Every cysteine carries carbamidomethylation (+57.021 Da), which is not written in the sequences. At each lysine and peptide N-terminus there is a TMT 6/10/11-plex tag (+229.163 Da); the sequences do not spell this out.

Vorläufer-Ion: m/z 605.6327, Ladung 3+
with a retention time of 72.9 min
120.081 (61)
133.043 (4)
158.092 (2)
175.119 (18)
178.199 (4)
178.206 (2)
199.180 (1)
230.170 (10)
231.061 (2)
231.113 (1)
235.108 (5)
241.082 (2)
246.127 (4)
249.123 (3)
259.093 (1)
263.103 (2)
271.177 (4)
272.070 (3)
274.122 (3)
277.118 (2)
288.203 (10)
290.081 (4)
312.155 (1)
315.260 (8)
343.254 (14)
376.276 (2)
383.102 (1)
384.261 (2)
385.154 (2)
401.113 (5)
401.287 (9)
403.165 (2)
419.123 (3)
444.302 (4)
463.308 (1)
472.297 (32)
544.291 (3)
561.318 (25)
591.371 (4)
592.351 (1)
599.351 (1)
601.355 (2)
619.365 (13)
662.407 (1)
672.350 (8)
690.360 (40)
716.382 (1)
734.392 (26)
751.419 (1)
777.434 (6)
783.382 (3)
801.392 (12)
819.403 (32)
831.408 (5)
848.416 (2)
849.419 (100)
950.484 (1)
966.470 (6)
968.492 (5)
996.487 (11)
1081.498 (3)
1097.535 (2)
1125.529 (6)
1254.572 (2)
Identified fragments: 175.119 is y1, 288.203 is y2, 401.287 is y3, 561.318 is y4, 690.360 is y5, 819.403 is y6, 966.470 is y7, 1081.498 is y8, 343.254 is b1, 472.297 is b2, 619.365 is b3, 734.392 is b4, 849.419 is b5, 996.487 is b6, 1125.529 is b7, 1254.572 is b8, 158.092 is y1-NH3, 271.177 is y2-NH3, 384.261 is y3-NH3, 544.291 is y4-NH3, 672.350 is y5-H2O, 801.392 is y6-H2O, 601.355 is b3-H2O, 716.382 is b4-H2O, 831.408 is b5-H2O, 315.260 is a1, 444.302 is a2, 591.371 is a3, 968.492 is a6, 1097.535 is a7, 231.061 is internal DD, 235.108 is internal FD-CO, 241.082 is internal EE-H2O, 246.127 is internal CL-CO, 249.123 is internal EF-CO, 259.093 is internal EE, 263.103 is internal FD, 272.070 is internal EC-H2O, 274.122 is internal CL, 277.118 is internal EF, 290.081 is internal EC, 385.154 is internal ECL-H2O, 401.113 is internal EEC-H2O, 403.165 is internal ECL, 419.123 is internal EEC, 120.081 is immonium F, 133.043 is immonium C(cam), 230.170 is cleaved tag
What it could be: {"IEFDDFEECLLR": "99%"}
Calculated mass: 1813.8759 Da
Matched intensity: 94%
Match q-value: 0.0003
Protein: NADH dehydrogenase [ubiquinone] iron-sulfur protein 5 (Ndufs5, Q99LY9)
Protein positions: 58-69
Taxon: Mus musculus
Order not shown by the fragments: none

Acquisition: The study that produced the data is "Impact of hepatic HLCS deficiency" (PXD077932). Derived from Mus musculus. Sample details: run type: fraction series; material: liver; genotype: Hlcs floxed; time: 24 h fasted; tmt mix: eGFP-injected control and iCre-injected Hlcs liver knockout; fraction: 16. Proteolytic enzyme: trypsin. These are HCD spectra acquired on Orbitrap Fusion Lumos.